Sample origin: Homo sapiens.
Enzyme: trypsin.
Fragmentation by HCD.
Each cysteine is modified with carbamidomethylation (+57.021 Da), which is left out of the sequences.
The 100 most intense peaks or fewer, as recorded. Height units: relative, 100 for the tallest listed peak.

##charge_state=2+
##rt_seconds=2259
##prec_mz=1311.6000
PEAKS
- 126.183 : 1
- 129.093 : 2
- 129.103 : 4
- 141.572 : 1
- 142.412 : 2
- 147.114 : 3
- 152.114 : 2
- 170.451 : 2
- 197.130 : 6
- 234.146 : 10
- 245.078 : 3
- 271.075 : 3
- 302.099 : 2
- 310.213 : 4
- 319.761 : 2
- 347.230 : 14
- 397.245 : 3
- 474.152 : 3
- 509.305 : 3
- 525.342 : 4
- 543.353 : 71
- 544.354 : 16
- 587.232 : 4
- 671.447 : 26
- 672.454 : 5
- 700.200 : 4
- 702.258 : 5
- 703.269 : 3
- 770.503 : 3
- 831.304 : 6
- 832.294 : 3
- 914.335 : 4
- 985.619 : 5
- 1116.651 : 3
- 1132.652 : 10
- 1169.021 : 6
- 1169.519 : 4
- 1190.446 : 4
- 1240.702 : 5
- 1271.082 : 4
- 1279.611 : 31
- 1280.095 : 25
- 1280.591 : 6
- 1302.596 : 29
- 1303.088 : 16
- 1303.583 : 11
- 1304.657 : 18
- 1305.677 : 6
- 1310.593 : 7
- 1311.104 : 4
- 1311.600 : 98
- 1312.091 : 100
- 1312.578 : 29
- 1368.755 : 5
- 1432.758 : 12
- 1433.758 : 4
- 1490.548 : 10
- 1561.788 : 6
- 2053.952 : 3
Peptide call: IGDGEDDETEEGAGDM(ox)SQVKPVLSK
Confidence: almost certain
Mods: oxidation on M16
Chemical formula: C106H172N28O47S
Calculated mass: 2621.1650 Da
Backbone bonds with an ion: 14 of 24
Protein match: C-Jun-amino-terminal kinase-interacting protein 3 (MAPK8IP3, Q9UPT6)
Residues: 1296-1320
Peaks accounted for: 129.103 -> y1-H2O, 147.114 -> y1, 197.130 -> internal PV, 234.146 -> y2, 245.078 -> internal ED, 302.099 -> internal DGE, 310.213 -> internal PVL, 347.230 -> y3, 397.245 -> internal PVLS, 525.342 -> y5-H2O, 543.353 -> y5, 544.354 -> y5 iso1, 587.232 -> b6, 671.447 -> y6, 672.454 -> y6 iso1, 702.258 -> b7, 770.503 -> y7, 831.304 -> b8, 914.335 -> b9-H2O, 985.619 -> y9, 1132.652 -> y10, 1169.021 -> y22(2+), 1169.519 -> y22(2+) iso1, 1190.446 -> b11, 1240.702 -> y12-CH4SO, 1302.596 -> precursor-H2O(2+), 1303.088 -> precursor-H2O(2+) iso1, 1303.583 -> precursor-H2O(2+) iso2, 1311.600 -> precursor(2+), 1312.091 -> precursor(2+) iso1, 1368.755 -> y14-CH4SO, 1432.758 -> y14, 1433.758 -> y14 iso1, 1490.548 -> b15, 1561.788 -> y15